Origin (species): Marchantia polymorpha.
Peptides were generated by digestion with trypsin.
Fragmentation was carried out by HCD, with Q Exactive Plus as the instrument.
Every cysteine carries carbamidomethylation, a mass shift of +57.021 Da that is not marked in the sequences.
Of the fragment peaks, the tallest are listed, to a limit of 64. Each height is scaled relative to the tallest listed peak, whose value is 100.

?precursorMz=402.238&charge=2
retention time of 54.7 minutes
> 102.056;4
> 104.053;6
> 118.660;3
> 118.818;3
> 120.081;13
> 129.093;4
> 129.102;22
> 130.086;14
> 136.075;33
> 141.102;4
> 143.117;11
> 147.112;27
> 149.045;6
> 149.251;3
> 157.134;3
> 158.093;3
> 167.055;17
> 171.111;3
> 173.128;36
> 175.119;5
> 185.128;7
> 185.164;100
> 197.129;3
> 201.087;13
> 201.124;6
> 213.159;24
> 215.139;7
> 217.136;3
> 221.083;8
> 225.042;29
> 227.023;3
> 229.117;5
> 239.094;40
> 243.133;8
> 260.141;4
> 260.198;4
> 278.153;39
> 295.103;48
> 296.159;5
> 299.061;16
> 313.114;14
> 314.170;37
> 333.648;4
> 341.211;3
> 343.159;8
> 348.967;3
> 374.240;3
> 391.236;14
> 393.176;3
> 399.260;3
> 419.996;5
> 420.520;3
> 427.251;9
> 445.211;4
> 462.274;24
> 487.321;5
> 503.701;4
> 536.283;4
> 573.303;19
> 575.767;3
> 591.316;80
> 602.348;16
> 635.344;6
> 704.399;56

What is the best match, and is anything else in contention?
- VLEALMK (99%)

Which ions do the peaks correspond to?
102.056 -> imm. E, 104.053 -> imm. M, 129.102 -> y1-H2O, 130.086 -> y1-NH3, 147.112 -> y1, 157.134 -> internal-AL-CO, 185.128 -> internal-AL, 185.164 -> a2, 201.087 -> internal-EA, 213.159 -> b2, 215.139 -> internal-LE-CO, 243.133 -> internal-LE, 260.141 -> y2-H2O, 278.153 -> y2, 296.159 -> y5(2+), 314.170 -> internal-LEA, 391.236 -> y3, 427.251 -> internal-LEAL, 445.211 -> internal-EALM, 462.274 -> y4, 573.303 -> y5-H2O, 591.316 -> y5, 704.399 -> y6

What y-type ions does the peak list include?
y1, y2, y3, y4, y5 and y6.

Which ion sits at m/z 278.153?
The ion y2 accounts for m/z 278.153: the last 2 residues (MK), charge 1+.

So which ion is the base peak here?
The signal at m/z 185.164 is annotated a2: the first 2 residues (VL), charge 1+, minus CO.